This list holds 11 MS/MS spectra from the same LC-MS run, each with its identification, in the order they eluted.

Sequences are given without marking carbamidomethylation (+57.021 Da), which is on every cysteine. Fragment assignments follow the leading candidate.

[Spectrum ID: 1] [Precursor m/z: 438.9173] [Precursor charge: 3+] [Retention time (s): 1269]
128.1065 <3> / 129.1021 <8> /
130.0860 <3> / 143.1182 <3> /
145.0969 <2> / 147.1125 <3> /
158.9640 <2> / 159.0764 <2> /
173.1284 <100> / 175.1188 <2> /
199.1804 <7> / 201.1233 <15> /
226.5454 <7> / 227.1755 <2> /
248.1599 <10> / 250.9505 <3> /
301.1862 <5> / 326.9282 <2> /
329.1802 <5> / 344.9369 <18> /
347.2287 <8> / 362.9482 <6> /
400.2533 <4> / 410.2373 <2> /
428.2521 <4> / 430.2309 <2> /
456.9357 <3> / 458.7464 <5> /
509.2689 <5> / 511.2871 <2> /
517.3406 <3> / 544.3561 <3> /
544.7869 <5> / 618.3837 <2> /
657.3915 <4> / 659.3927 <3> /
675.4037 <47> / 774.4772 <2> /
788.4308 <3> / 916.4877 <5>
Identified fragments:
m/z 175.1188: y(1)+ +R
m/z 544.3561: y(4)+ +KQI
m/z 659.3927: y(5)+ +D
m/z 788.4308: y(6)+ +E
m/z 430.2309: y(7)++ +A
m/z 916.4877: y(8)+ +G
m/z 458.7464: y(8)++
m/z 509.2689: y(9)++ +T
m/z 544.7869: y(10)++ +A
m/z 227.1755: b(2)+ +LL
m/z 199.1804: a(2)+
Rank 1: LLATGAEDKQIR [fairly high]

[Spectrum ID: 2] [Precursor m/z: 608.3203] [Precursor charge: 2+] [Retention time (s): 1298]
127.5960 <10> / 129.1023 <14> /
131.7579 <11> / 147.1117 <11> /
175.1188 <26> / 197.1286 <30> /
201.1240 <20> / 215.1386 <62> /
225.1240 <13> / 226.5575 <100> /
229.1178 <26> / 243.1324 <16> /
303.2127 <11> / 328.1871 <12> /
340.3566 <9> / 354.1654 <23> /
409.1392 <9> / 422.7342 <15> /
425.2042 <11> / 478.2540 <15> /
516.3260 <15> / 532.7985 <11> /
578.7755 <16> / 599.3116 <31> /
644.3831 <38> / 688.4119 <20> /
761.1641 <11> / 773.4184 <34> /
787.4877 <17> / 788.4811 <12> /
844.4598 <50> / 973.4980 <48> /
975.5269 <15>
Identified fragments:
m/z 175.1188: y(1)+ +R
m/z 773.4184: y(6)+
m/z 844.4598: y(7)+ +A
m/z 422.7342: y(7)++
m/z 973.4980: y(8)+ +E
m/z 243.1324: b(2)+ +LE
m/z 478.2540: y(8)-H2O++
m/z 225.1240: b(2)-H2O+
m/z 354.1654: b(3)-H2O+
m/z 425.2042: b(4)-H2O+
m/z 215.1386: a(2)+
m/z 599.3116: prec-H2O++
Rank 1: LEEALERAER [fairly high]

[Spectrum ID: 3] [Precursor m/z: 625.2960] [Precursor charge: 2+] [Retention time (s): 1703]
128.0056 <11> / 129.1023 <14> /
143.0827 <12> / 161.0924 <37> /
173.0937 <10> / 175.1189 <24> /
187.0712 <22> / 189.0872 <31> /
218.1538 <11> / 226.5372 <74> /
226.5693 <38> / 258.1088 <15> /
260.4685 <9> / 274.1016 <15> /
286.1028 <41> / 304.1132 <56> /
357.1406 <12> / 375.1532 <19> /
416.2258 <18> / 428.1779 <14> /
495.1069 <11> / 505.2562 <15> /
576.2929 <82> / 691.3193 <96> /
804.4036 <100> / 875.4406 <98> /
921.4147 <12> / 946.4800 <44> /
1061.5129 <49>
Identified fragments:
m/z 175.1189: y(1)+ +R
m/z 505.2562: y(4)+ +CVA
m/z 576.2929: y(5)+ +A
m/z 691.3193: y(6)+ +D
m/z 804.4036: y(7)+ +L
m/z 875.4406: y(8)+ +A
m/z 946.4800: y(9)+ +A
m/z 1061.5129: y(10)+ +D
m/z 189.0872: b(2)+ +TS
m/z 304.1132: b(3)+ +D
m/z 375.1532: b(4)+ +A
m/z 286.1028: b(3)-H2O+
m/z 357.1406: b(4)-H2O+
m/z 428.1779: b(5)-H2O+
m/z 161.0924: a(2)+
m/z 143.0827: AA internal
m/z 187.0712: DA internal
m/z 258.1088: DAA internal
m/z 274.1016: SDA internal
Rank 1: TSDAALDACVAR [high]

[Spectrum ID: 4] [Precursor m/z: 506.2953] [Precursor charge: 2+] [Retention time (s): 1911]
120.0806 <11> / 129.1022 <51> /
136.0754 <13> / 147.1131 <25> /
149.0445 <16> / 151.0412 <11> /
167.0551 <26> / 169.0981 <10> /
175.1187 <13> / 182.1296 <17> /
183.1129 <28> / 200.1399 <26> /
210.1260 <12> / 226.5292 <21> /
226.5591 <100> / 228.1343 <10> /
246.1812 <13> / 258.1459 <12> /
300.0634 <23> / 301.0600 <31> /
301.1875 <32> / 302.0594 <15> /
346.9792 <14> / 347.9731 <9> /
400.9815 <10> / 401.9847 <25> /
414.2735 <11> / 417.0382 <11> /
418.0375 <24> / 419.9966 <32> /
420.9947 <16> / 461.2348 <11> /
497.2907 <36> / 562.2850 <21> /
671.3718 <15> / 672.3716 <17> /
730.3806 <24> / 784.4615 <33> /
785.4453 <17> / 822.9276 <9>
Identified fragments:
m/z 147.1131: y(1)+ +K
m/z 301.1875: y(3)+ +GP
m/z 414.2735: y(4)+ +I
m/z 671.3718: y(6)+ +EQ
m/z 784.4615: y(7)+ +L
m/z 228.1343: b(2)+ +QV
m/z 129.1022: y(1)-H2O+
m/z 210.1260: b(2)-H2O+
m/z 200.1399: a(2)+
m/z 497.2907: prec-H2O++
Rank 1: QVLEQIGPK [high]

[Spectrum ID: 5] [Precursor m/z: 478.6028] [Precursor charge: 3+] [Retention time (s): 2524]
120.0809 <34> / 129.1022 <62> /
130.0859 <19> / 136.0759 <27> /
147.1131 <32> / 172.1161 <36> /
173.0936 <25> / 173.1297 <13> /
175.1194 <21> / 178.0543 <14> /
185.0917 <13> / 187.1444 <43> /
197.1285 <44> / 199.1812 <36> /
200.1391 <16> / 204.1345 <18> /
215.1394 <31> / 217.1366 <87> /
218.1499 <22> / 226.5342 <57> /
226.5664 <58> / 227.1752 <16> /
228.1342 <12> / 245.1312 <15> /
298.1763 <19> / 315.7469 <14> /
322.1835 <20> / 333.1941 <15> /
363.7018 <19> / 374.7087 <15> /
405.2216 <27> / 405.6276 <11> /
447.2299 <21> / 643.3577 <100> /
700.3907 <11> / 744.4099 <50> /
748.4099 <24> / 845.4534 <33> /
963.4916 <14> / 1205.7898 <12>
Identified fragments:
m/z 147.1131: y(1)+ +K
m/z 204.1345: y(2)+ +G
m/z 748.4099: y(7)+
m/z 374.7087: y(7)++
m/z 963.4916: y(9)+ +NT
m/z 245.1312: b(2)+ +MI
m/z 129.1022: y(1)-H2O+
m/z 130.0859: y(1)-NH3+
m/z 217.1366: a(2)+
Rank 1: MIIINTPHNPVGK [fairly high]

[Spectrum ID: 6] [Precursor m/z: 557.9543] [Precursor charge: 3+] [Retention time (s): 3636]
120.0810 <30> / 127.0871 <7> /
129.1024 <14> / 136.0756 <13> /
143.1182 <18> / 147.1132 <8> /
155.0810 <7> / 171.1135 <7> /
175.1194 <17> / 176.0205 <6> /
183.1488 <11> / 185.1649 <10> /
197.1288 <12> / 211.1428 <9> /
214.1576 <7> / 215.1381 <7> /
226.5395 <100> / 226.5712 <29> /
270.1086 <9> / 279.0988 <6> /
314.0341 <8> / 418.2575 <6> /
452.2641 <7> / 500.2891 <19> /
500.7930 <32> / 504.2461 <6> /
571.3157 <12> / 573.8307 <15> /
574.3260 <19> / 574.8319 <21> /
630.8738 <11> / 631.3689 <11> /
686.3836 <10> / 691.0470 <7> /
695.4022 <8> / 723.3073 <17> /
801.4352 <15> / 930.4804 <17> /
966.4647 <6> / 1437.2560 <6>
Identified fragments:
m/z 175.1194: y(1)+ +R
m/z 801.4352: y(7)+
m/z 930.4804: y(8)+ +E
m/z 155.0810: b(2)+ +GP
m/z 270.1086: b(3)+ +D
m/z 127.0871: a(2)+
m/z 136.0756: Imm-Y
Rank 1: GPDYVPLEGGYLVHR [fairly high]

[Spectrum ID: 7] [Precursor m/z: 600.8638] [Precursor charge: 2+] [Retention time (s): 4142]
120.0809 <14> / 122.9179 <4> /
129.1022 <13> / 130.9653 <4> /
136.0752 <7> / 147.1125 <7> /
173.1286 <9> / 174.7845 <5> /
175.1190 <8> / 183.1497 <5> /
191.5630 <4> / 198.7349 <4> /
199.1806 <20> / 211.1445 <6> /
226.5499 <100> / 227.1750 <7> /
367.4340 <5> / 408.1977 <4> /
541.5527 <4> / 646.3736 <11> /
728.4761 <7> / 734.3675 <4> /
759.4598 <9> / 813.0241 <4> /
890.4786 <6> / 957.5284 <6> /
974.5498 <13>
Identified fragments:
m/z 147.1125: y(1)+ +K
m/z 646.3736: y(6)+
m/z 759.4598: y(7)+ +L
m/z 974.5498: y(9)+ +NT
m/z 227.1750: b(2)+ +LL
m/z 129.1022: y(1)-H2O+
m/z 957.5284: y(9)-NH3+
m/z 199.1806: a(2)+
Rank 1: LLNTLGLELSK [fairly high]

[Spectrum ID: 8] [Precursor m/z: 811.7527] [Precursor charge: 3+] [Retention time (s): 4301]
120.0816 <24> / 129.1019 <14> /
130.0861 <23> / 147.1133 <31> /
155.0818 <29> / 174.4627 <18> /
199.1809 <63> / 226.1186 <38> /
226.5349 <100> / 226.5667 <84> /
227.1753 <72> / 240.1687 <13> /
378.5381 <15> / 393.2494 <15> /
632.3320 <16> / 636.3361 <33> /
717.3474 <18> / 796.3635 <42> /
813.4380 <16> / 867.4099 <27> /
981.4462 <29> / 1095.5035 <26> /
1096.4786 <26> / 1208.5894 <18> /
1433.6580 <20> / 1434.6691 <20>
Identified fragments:
m/z 147.1133: y(1)+ +K
m/z 393.2494: y(3)+ +FV
m/z 636.3361: y(6)+ +GAD
m/z 796.3635: y(7)+ +C
m/z 867.4099: y(8)+ +A
m/z 981.4462: y(9)+ +N
m/z 1095.5035: y(10)+ +N
m/z 1208.5894: y(11)+ +L
m/z 717.3474: y(14)++ +PGA
m/z 227.1753: b(2)+ +LI
m/z 129.1019: y(1)-H2O+
m/z 130.0861: y(1)-NH3+
m/z 199.1809: a(2)+
m/z 155.0818: PG internal
m/z 226.1186: PGA internal
m/z 120.0816: Imm-F
Rank 1: LILANTATTTPGALNNACGADFVK [fairly high]

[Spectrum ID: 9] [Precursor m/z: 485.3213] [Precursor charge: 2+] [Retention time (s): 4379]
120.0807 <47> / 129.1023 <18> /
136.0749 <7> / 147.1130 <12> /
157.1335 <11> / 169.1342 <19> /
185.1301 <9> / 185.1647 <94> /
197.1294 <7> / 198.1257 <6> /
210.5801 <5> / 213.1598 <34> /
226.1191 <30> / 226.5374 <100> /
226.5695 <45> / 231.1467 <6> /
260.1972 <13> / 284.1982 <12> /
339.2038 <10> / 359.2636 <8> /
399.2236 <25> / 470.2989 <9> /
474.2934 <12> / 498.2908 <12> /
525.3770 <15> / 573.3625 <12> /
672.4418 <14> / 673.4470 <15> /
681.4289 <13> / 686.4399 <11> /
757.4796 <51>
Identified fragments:
m/z 147.1130: y(1)+ +K
m/z 260.1972: y(2)+ +L
m/z 359.2636: y(3)+ +V
m/z 474.2934: y(4)+ +D
m/z 573.3625: y(5)+ +V
m/z 686.4399: y(6)+ +I
m/z 757.4796: y(7)+ +A
m/z 213.1598: b(2)+ +LV
m/z 284.1982: b(3)+ +A
m/z 129.1023: y(1)-H2O+
m/z 185.1647: a(2)+
m/z 399.2236: AIVD internal
Rank 1: LVAIVDVLK [high]

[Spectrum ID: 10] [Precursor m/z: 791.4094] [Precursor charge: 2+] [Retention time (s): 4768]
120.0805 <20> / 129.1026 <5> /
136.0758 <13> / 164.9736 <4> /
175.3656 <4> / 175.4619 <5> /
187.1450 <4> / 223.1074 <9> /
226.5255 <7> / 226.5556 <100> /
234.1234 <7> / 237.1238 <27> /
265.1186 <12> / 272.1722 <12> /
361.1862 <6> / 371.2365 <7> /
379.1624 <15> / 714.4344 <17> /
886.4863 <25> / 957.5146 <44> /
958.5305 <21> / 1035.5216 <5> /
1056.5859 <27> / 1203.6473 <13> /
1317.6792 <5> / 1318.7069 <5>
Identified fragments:
m/z 272.1722: y(2)+ +PR
m/z 371.2365: y(3)+ +V
m/z 714.4344: y(6)+ +VMI
m/z 886.4863: y(8)+ +GD
m/z 957.5146: y(9)+ +A
m/z 1056.5859: y(10)+ +V
m/z 1203.6473: y(11)+ +F
m/z 1317.6792: y(12)+ +N
m/z 265.1186: b(2)+ +TY
m/z 379.1624: b(3)+ +N
m/z 237.1238: a(2)+
m/z 361.1862: NFV internal
m/z 120.0805: Imm-F
m/z 136.0758: Imm-Y
Rank 1: TYNFVAGDVMIVPR [high]

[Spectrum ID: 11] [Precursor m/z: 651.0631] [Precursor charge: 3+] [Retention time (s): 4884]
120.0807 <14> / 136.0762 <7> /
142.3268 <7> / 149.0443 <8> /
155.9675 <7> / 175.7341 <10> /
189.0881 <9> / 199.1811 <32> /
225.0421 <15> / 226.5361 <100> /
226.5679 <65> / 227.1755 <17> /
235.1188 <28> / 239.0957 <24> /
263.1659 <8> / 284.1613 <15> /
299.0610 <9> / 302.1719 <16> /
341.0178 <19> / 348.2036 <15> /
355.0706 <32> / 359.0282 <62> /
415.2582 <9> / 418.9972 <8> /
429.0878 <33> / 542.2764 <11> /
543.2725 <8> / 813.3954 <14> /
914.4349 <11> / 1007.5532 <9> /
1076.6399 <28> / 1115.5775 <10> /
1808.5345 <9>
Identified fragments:
m/z 1076.6399: y(9)+
m/z 189.0881: b(2)+ +ST
m/z 302.1719: b(3)+ +L
m/z 415.2582: b(4)+ +L
m/z 284.1613: b(3)-H2O+
Rank 1: STLLLPHIPHILELVQK [fairly high]

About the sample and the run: Sample from Fomitopsis pinicola. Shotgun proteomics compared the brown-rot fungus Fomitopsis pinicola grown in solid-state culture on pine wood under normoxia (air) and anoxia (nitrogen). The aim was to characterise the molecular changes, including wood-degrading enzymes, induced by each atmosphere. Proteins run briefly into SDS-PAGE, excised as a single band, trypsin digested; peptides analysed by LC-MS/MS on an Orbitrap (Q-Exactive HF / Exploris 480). Proteins were cut into peptides with trypsin. Instrument = Orbitrap Exploris 480.